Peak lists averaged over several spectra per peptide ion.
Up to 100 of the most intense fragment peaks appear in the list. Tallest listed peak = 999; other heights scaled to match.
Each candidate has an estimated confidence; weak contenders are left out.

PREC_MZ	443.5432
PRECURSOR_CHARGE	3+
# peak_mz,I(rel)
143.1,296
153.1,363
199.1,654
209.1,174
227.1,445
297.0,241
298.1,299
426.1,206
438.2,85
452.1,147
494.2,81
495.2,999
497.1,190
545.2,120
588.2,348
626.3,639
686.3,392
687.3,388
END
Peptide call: KDAAESTMNAYK (60%)
Ion assignments: 495.2 y_4 | 626.3 y_5 | 227.1 b_2-NH3 | 297.0 b_3-H2O | 298.1 b_3-NH3 | 497.1 b_5-H2O

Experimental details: The sample analysed here came from Zea mays. Fragmentation method: HCD. Fragment masses are of low resolution, good to about 0.5 m/z.